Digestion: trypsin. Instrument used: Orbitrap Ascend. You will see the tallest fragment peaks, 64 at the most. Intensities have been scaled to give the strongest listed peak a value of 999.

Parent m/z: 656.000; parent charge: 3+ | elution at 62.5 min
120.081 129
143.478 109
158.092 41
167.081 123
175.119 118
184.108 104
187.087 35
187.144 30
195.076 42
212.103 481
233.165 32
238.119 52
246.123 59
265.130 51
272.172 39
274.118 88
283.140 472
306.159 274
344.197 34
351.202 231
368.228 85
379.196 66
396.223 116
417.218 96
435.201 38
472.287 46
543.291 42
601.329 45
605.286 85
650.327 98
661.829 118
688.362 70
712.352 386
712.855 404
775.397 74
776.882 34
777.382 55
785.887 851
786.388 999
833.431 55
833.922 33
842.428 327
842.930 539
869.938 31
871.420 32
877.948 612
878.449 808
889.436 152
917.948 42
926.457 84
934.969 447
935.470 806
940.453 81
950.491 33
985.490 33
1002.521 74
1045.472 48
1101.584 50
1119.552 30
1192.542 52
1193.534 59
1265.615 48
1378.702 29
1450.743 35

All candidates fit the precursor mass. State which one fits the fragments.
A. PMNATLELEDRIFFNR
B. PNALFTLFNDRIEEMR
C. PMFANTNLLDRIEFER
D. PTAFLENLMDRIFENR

B, which is PNALFTLFNDRIEEMR. b and y ions matched in the spectrum: 2 for A, 16 for B, 4 for C and 5 for D.

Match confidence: confident, 99%
Fragment matches: immonium F 120.081, y1-NH3 158.092, y1 175.119, a2 184.108, b2-NH3 195.076, b2 212.103, b3-H2O 265.130, b3 283.140, y2 306.159, a4 368.228, b4-NH3 379.196, b4 396.223, y6 2+ 417.218, y3 435.201, b5 543.291, y9 2+ 605.286, p-NH3 3+ 650.327, y10 2+ 661.829, y11 2+ 712.352, y11 2+ 13C 712.855, y12-H2O 2+ 776.882, y12-H2O 2+ 13C 777.382, y12 2+ 785.887, y12 2+ 13C 786.388, y6 833.431, y13-NH3 2+ 833.922, y13 2+ 842.428, y13 2+ 13C 842.930, y14 2+ 877.948, y14 2+ 13C 878.449, y15-NH3 2+ 926.457, y15 2+ 934.969, y15 2+ 13C 935.470, y8-NH3 1045.472, y9-NH3 1192.542